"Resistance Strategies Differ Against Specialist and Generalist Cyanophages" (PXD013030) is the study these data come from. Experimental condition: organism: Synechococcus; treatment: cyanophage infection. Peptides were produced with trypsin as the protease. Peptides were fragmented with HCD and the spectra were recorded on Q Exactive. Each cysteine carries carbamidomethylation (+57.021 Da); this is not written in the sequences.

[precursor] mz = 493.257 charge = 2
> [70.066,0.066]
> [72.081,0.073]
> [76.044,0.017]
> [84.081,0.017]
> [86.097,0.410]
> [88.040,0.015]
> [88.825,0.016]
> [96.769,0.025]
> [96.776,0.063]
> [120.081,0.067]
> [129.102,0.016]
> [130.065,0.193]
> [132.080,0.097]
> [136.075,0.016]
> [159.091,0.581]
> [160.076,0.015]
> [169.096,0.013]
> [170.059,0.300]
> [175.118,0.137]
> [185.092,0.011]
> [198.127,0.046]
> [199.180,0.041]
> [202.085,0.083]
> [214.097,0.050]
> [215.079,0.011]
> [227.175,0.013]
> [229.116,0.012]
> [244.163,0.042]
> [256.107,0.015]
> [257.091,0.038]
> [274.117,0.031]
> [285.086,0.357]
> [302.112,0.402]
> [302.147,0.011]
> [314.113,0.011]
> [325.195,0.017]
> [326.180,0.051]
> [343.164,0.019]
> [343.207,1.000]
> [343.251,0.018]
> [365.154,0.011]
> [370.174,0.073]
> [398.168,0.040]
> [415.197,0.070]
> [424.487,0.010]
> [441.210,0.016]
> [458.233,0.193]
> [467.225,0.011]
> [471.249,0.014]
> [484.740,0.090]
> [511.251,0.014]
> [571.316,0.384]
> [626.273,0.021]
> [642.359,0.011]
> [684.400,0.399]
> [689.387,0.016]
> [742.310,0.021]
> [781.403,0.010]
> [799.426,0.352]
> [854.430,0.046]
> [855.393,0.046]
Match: WDIIDPAR [99%]
PTMs: none | Theoretical neutral mass: 984.5029 Da | Matched intensity: 69% | Cleavages seen: 6 of 7 | Observed mass: 984.499 Da
Fragment ions:
* 70.07 = immonium P
* 86.10 = immonium L/I
* 88.04 = immonium D
* 159.09 = immonium W
* 169.10 = PA internal
* 175.12 = y_1
* 199.18 = II-CO internal
* 227.18 = II internal
* 229.12 = DI internal
* 274.12 = a_2
* 302.11 = b_2
* 325.20 = y_3-H2O
* 326.18 = y_3-NH3
* 343.21 = y_3
* 415.20 = b_3
* 441.21 = y_4-NH3
* 458.23 = y_4
* 484.74 = prec-NH3(2+)
* 571.32 = y_5
* 684.40 = y_6
* 799.43 = y_7